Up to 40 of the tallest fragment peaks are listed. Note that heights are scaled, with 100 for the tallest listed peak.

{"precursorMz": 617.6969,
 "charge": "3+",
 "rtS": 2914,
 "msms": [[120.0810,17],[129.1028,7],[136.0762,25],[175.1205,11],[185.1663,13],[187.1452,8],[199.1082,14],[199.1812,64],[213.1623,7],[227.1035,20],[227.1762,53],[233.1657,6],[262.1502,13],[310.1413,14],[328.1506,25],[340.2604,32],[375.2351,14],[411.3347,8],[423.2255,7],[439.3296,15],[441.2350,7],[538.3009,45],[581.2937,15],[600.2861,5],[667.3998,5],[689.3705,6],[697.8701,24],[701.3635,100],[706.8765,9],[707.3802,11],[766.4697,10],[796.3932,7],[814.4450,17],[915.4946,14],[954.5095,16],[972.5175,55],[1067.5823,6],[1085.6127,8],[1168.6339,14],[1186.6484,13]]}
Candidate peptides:
1. LILVPETIGTIYYLSR (confidence 99%)
Mods: none
Precursor mass error: +7.3 ppm
Intensity explained: 88%
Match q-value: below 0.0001
Protein: Aminopeptidase domain protein (DVU_1387, Q72C97)
Location: 226-241
Measured neutral mass: 1850.069 Da
Residues the ladder does not order: P5-E6
Explained peaks:
ion	m/z
Y immonium	136.0762
y1	175.1205
internal LV-CO	185.1663
internal PE-CO	199.1082
a2	199.1812
internal LV	213.1623
internal PE	227.1035
b2	227.1762
y2	262.1502
internal PET-H2O	310.1413
internal PET	328.1506
b3	340.2604
y3	375.2351
a4	411.3347
b4	439.3296
internal PETI	441.2350
y4	538.3009
y12-H2O^2	697.8701
y5	701.3635
y12^2	706.8765
y12^2 13C	707.3802
b7	766.4697
y6	814.4450
y7	915.4946
y8-H2O	954.5095
y8	972.5175
y9-H2O	1067.5823
y10-H2O	1168.6339
y10	1186.6484

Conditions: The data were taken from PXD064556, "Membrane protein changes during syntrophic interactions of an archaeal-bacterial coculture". Species listed for the study: Nitratidesulfovibrio vulgaris str. Hildenborough and Methanococcus maripaludis S2. Sample conditions: material: whole cells; medium: CCMA medium, anaerobic, 37 °C; time: stationary phase. Cleaved with trypsin. Fragment spectra were generated by HCD and measured on Orbitrap Exploris 480.